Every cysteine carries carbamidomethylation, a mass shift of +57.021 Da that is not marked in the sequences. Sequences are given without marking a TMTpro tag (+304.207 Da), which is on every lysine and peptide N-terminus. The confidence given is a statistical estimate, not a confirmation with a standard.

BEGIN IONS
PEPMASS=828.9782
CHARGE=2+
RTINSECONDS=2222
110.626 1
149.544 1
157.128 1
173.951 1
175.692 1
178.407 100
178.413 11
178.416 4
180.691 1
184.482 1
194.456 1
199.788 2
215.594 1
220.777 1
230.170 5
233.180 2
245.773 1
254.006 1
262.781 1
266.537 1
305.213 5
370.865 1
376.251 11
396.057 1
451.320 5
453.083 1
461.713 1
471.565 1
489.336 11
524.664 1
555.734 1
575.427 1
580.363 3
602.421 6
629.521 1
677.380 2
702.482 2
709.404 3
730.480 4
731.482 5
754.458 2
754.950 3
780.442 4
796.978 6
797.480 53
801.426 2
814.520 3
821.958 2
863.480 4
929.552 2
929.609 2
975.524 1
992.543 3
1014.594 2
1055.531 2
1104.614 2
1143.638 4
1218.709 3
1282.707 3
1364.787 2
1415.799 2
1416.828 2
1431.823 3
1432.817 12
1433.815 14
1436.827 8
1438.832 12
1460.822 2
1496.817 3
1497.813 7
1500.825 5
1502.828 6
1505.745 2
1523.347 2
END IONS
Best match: ALLQM[Oxidation]AEEK, 90%
Molecular formula: C60[13C]14H127N13[15N]4O22S
Calculated mass: 1655.9413 Da
Error: +0.3 ppm
Intensity explained: 17%
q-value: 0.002
From protein: Gamma-taxilin (TXLNG, Q9NUQ3)
Observed mass: 1655.942 Da
Residues the ladder does not order: none
Matched peaks: 376.251 = b1+; 489.336 = b2+; 602.421 = b3+; 796.978 = precursor-CH4SO++; 305.213 = cleaved tag; 451.320 = y1+; 730.480 = b4+; 863.480 = y5-CH4SO+; 780.442 = y4+; 580.363 = y2+; 709.404 = y3+; 1055.531 = y6+; 702.482 = a4+

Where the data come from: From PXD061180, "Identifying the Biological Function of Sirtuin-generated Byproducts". This sample is of Homo sapiens origin. The sample: strain: HCT116; material: cell lysate; extract: soluble fraction after 48-58 °C heat gradient; multiplexed treatments: water control, O-acetyl-ADP-ribose, ADP-ribose, nicotinamide, NAD, AMP (1 mM each). Enzyme used for proteolysis: trypsin. Instrument: Orbitrap Fusion Lumos; fragmentation: HCD.